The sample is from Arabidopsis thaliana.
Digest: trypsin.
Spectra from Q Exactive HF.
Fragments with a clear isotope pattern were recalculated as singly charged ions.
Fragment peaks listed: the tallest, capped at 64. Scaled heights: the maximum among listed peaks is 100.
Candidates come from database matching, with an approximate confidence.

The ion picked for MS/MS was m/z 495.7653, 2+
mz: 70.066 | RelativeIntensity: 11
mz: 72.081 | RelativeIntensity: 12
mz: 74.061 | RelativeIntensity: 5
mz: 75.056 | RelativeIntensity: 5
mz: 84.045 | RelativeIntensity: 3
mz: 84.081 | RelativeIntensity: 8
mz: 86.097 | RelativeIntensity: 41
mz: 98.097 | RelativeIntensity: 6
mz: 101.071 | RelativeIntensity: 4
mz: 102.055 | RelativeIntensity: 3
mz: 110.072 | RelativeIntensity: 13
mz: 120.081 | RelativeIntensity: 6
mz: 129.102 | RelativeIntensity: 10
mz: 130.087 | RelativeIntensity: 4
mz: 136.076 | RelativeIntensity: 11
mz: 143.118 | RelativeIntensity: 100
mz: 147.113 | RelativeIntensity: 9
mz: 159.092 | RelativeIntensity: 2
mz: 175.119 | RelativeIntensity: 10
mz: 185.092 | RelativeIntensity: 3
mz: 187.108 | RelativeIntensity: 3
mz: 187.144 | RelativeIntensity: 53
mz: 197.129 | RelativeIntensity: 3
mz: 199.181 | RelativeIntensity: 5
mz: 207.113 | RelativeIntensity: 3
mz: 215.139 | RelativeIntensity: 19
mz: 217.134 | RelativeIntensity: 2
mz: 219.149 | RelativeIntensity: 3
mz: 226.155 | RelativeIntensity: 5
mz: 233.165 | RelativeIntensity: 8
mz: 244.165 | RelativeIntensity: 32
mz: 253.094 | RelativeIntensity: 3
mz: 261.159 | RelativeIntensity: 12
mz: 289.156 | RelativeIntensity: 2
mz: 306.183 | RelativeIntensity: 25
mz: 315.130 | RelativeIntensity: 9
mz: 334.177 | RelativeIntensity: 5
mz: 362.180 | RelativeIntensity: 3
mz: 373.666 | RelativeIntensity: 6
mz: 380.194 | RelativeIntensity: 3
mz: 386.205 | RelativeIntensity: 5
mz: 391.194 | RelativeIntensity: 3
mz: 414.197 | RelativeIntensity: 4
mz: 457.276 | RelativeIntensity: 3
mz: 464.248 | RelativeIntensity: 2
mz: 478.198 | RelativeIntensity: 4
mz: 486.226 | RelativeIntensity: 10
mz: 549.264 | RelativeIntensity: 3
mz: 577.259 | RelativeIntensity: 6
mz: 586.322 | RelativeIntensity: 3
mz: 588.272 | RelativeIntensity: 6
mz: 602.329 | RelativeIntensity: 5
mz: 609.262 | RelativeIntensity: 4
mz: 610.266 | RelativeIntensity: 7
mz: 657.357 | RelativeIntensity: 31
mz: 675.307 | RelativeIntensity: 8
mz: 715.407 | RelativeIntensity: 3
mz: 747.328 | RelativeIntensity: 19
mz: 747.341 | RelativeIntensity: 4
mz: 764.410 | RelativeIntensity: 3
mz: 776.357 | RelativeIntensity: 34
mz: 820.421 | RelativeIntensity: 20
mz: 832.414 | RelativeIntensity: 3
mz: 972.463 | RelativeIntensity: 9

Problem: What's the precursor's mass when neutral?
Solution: 989.516 Da, i.e. (m/z − 1.00728) × 2.

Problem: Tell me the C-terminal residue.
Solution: Lysine (K).

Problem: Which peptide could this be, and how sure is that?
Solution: [+57.0215]-IYAENVPK
Estimated confidence: 0.85

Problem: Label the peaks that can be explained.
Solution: 147.11 = y1; 244.17 = y2; 457.28 = y4; 586.32 = y5; 657.36 = y6; 820.42 = y7; 334.18 = b2; 129.10 = y1-H2O; 130.09 = y1-NH3; 226.16 = y2-H2O; 143.12 = a1; 306.18 = a2; 197.13 = internal VP; 315.13 = internal AEN; 414.20 = internal AENV; 70.07 = immonium P; 72.08 = immonium V; 84.05 = immonium E-H2O; 84.08 = immonium K-NH3; 86.10 = immonium L/I; 102.06 = immonium E; 136.08 = immonium Y